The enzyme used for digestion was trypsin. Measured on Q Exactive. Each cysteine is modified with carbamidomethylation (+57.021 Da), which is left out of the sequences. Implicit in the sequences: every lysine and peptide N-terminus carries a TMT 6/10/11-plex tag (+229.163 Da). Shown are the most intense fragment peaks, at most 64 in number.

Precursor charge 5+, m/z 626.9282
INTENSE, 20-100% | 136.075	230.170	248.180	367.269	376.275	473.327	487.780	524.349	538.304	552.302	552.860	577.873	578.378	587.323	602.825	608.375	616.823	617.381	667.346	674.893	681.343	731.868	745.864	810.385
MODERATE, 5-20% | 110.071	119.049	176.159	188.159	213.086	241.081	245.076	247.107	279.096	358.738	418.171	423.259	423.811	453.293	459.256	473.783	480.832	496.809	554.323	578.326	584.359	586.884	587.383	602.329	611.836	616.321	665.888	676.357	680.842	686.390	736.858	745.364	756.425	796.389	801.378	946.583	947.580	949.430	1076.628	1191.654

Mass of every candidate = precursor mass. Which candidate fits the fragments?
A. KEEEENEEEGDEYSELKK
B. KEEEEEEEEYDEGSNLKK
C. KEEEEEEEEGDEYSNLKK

Best fit: B
b and y ions matched: 7 for A, 18 for B and 14 for C.

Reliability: 99%
Ion assignments: 136.08 -> imm Y; 230.17 -> whole tag; 245.08 -> int DE; 279.10 -> int YD; 358.74 -> b2(2+); 367.27 -> y2(2+); 376.28 -> y1; 423.26 -> b3(2+); 423.81 -> y3(2+); 480.83 -> y4(2+); 487.78 -> b4(2+); 524.35 -> y5(2+); 552.30 -> b5(2+); 552.86 -> y6(2+); 608.38 -> y7-18(2+); 616.82 -> b6(2+); 617.38 -> y7(2+); 665.89 -> y8-18(2+); 674.89 -> y8(2+); 681.34 -> b7(2+); 736.86 -> b8-18(2+); 745.86 -> b8(2+); 756.43 -> y9(2+); 801.38 -> b9-18(2+); 810.39 -> b9(2+); 949.43 -> b11(2+)